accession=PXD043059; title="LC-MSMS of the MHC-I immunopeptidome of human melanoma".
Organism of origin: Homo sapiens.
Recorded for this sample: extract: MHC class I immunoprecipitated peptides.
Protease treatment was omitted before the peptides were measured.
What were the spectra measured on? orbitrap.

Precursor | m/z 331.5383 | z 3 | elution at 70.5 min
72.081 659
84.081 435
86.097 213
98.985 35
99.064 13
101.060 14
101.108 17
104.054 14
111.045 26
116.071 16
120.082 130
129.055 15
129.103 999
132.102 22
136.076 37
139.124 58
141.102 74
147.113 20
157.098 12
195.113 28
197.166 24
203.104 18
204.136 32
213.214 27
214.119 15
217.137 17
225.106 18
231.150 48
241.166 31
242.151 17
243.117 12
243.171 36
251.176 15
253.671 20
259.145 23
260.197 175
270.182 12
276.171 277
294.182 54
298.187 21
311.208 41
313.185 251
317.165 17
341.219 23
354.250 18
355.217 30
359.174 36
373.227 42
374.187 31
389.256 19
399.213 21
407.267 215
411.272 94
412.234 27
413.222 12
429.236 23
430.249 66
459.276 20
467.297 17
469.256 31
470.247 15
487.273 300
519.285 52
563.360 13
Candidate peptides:
  KMLGGVFKI - almost certain, 99%
Molecular formula: C47H81N11O10S
Monoisotopic mass: 991.5889 Da
Precursor error: +4.2 ppm
Matched intensity: 76%
Cleavages seen: 6 of 8
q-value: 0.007
Protein match: YTH domain-containing protein 1 (YTHDC1, Q96MU7)
Location: 437-445
Order not shown by the fragments: K1-L3
Fragment assignments:
129.103  GV-CO internal
72.081  imm V
84.081  imm K-NH3
487.273  b5
276.171  FK internal
407.267  y3
86.097  imm L/I
260.197  y2
120.082  imm F
430.249  b4
373.227  b3
243.171  y2-NH3
359.174  MLGG internal
204.136  y3++
469.256  b5-H2O
355.217  b3-H2O
412.234  b4-H2O
132.102  y1
459.276  a5
253.671  y4++
389.256  y3-H2O
101.108  a1
214.119  GGV internal
470.247  b5-NH3
104.054  imm M
563.360  y5
413.222  b4-NH3
157.098  GV internal
243.117  b2-NH3